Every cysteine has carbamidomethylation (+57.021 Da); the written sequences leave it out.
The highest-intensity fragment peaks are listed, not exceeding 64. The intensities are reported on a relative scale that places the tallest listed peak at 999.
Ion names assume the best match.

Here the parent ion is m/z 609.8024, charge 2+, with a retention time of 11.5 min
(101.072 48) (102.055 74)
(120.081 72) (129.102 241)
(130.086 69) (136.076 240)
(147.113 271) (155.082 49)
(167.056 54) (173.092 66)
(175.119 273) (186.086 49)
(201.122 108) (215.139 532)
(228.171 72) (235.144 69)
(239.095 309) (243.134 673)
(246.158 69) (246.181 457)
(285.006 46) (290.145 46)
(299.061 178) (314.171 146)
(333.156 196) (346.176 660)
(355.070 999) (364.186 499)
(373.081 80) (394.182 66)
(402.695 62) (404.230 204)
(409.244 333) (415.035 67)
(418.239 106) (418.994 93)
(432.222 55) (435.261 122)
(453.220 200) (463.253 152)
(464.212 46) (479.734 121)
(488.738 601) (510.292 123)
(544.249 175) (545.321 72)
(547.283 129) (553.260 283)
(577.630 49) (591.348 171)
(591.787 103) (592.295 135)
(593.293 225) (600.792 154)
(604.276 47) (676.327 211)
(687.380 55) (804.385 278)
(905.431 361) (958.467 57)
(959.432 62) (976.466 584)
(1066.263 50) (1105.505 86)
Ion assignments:
y1+ +R	175.119
y2+ +D	290.145
y3+ +K	418.239
y4+ +E	547.283
y5+ +E	676.327
y6+ +Q	804.385
y6++	402.695
y7+ +T	905.431
y7++	453.220
y8+ +A	976.466
y8++	488.738
y9+ +E	1105.505
y9++	553.260
b2+ +LE	243.134
b3+ +A	314.171
y6-NH3++	394.182
y8-H2O+	958.467
y8-H2O++	479.734
y9-H2O++	544.249
a2+	215.139
prec-H2O++	600.792
int. AT-H2O	155.082
int. AT	173.092
imm Q	101.072
imm E	102.055
Potential peptides:
* LEATQEEKDR (0.99)
Chemical formula: C49H83N15O21
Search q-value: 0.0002

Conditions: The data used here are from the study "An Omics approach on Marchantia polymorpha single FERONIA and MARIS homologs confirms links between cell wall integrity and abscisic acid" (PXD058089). The sample was prepared from Marchantia polymorpha. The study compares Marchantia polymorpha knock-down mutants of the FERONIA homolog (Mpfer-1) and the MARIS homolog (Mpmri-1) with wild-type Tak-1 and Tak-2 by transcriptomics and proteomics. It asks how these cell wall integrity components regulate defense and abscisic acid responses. Sample details: run type: fraction series; material: thallus with rhizoids; pooled conditions: Tak-1, Tak-2, Mpfer-1, Mpmri-1; extract: strong cation exchange fractionation; fraction: SCX fraction 6. Proteins were subjected to digestion with trypsin. Acquisition details: instrument Q Exactive Plus, fragmentation HCD.